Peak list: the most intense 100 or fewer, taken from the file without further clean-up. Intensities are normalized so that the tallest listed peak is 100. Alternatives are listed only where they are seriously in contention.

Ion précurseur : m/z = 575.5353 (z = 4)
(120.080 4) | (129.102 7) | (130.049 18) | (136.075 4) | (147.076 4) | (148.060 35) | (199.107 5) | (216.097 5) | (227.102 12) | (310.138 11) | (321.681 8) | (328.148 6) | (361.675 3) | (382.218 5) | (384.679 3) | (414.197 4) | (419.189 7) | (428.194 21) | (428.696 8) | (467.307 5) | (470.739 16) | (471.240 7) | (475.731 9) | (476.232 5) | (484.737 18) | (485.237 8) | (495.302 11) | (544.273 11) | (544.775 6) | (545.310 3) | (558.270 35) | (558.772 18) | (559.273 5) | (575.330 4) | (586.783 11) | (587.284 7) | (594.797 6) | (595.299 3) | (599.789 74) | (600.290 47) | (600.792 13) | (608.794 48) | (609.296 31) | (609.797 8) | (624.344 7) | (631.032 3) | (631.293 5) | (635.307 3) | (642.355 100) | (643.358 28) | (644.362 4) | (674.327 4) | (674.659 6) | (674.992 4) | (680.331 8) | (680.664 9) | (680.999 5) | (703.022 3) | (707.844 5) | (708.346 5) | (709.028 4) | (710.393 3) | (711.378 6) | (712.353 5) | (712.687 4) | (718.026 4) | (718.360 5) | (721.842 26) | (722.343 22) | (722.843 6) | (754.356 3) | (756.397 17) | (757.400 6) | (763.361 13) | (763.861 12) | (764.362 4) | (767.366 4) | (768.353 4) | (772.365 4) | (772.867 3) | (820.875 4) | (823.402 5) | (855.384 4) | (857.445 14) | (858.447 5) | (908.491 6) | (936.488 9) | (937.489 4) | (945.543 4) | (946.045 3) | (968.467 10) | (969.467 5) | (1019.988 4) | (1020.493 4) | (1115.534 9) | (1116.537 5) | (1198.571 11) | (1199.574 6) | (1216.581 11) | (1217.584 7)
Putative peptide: (-17.03)-QEPHRHSIFTPETNPRAGLE
Probability correct: 99%
Formula: C100H151N31O32; Calculated mass: 2298.1141 Da; Error: -0.9 ppm; Bonds covered: 11 of 19; Protein match: Plasminogen (PLG, P00747); Protein's organism: Homo sapiens; Neutral mass: 2298.112 Da; Order not fixed by the main ion series: Q1-R5, P11-E12, P15-G18
Marked peaks: 120.080 = immonium F, 130.049 = y(1)-H2O, 148.060 = y(1), 199.107 = internal TP, 216.097 = internal TN, 227.102 = internal EP, 310.138 = a(3), 321.681 = y(6)²⁺, 328.148 = internal TPE, 382.218 = internal PRAG, 384.679 = b(6)²⁺, 419.189 = b(7)-H2O²⁺, 428.194 = b(7)²⁺, 428.696 = b(7)²⁺ isotope, 475.731 = b(8)-H2O²⁺, 476.232 = b(8)-H2O²⁺ isotope, 484.737 = b(8)²⁺, 485.237 = b(8)²⁺ isotope, 495.302 = internal PRAGL, 558.270 = b(9)²⁺, 558.772 = b(9)²⁺ isotope, 559.273 = b(9)²⁺ 2nd isotope, 599.789 = b(10)-H2O²⁺, 600.290 = b(10)-H2O²⁺ isotope, 600.792 = b(10)-H2O²⁺ 2nd isotope, 608.794 = b(10)²⁺, 609.296 = b(10)²⁺ isotope, 609.797 = b(10)²⁺ 2nd isotope, 624.344 = y(6)-H2O, 631.293 = b(5), 642.355 = y(6), 643.358 = y(6) isotope, 644.362 = y(6) 2nd isotope, 680.331 = b(18)³⁺, 680.664 = b(18)³⁺ isotope, 680.999 = b(18)³⁺ 2nd isotope, 718.026 = b(19)³⁺, 718.360 = b(19)³⁺ isotope, 721.842 = b(12)²⁺, 722.343 = b(12)²⁺ isotope, 722.843 = b(12)²⁺ 2nd isotope, 756.397 = y(7), 757.400 = y(7) isotope, 763.361 = b(13)-H2O²⁺, 763.861 = b(13)-H2O²⁺ isotope, 764.362 = b(13)-H2O²⁺ 2nd isotope, 768.353 = b(6), 772.365 = b(13)²⁺, 772.867 = b(13)²⁺ isotope, 820.875 = b(14)-NH3²⁺, 855.384 = b(7), 857.445 = y(8), 858.447 = y(8) isotope, 968.467 = b(8), 969.467 = b(8) isotope, 1019.988 = b(18)²⁺, 1020.493 = b(18)²⁺ isotope, 1115.534 = b(9), 1116.537 = b(9) isotope, 1198.571 = b(10)-H2O, 1199.574 = b(10)-H2O isotope, 1216.581 = b(10), 1217.584 = b(10) isotope

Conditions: This one is from Homo sapiens. Sample conditions: material: tumor tissue; clinical group: clear cell renal cell carcinoma; extract: HLA class II peptides (Tü39 and L243 immunoprecipitation). No protease was used to prepare these peptides. The measurements used LTQ Orbitrap as the mass spectrometer and HCD for fragmentation.